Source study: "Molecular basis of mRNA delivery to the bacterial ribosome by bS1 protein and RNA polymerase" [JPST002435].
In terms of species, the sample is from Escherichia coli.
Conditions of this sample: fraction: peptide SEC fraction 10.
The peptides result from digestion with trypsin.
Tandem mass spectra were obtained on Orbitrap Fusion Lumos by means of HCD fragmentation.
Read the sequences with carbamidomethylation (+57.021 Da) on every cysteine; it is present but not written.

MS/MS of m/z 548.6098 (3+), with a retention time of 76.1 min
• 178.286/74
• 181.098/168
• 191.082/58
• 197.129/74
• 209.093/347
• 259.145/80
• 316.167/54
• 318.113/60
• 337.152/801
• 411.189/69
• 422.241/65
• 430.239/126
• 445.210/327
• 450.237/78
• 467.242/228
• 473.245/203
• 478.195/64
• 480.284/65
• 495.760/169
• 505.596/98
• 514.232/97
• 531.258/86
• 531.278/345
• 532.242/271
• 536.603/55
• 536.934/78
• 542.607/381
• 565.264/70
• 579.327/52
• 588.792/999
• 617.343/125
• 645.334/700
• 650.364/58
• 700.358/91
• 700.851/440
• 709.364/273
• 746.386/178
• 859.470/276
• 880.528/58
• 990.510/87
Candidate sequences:
- EPQLDAMLEHYGIK, 99%
Elemental formula: C73H114N18O23S
Calculated mass: 1642.8025 Da
Mass error: +3.1 ppm
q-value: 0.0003
Source protein: Oligopeptidase A (prlC, P27298)
Ions assigned:
209.093: b2-H2O
318.113: int DAM
337.152: b3-H2O
430.239: y7(2+)
445.210: int AMLE
450.237: b4-H2O
473.245: y12(3+)
480.284: y4
495.760: y8(2+)
505.596: y13(3+)
531.278: y9(2+)
542.607: prec-H2O(3+)
565.264: b5-H2O
588.792: y10(2+)
617.343: y5
645.334: y11(2+)
700.358: y12-H2O(2+)
700.851: y12-NH3(2+)
709.364: y12(2+)
746.386: y6
859.470: y7
990.510: y8